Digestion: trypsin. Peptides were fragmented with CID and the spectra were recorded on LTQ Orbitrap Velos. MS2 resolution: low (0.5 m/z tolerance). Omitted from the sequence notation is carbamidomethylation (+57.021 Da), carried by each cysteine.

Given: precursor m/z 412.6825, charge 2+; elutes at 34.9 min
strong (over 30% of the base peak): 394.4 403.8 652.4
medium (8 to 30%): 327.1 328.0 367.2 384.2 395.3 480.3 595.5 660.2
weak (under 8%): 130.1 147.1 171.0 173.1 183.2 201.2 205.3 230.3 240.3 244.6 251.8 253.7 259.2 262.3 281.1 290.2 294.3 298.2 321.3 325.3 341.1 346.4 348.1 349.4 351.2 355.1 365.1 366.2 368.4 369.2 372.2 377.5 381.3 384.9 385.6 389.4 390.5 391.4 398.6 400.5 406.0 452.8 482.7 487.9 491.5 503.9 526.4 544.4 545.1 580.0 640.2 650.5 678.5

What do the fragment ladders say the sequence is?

Neutral mass 823.350 Da (precursor m/z 412.6825, 2+).

With water plus a proton (19.018) as the starting point, the y ladder from the C-terminus reads:
y1 147.1: +128.1 = K/Q
y2 294.3: +147.2 = F
y3 480.3: +186.0 = W
y4 595.5: +115.2 = D
y5 652.4: +56.9 = G
MH+ - last y ion: 172.0 = a gap that fits A + T, or D + G (order open)

From these steps alone: [172.0 Da]GDWF(K/Q).

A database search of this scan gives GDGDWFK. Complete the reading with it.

- GD: calculated 172.048, observed 172.0
Calculated mass 823.350 Da; observed 823.350 Da.

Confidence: almost certain, 98%
Annotation:
  147.1 y1
  294.3 y2
  480.3 y3
  595.5 y4
  652.4 y5
  384.2 y6(2+)
  173.1 b2
  660.2 b6-H2O
  327.1 b4-H2O or y5(2+)
  403.8 p-H2O(2+)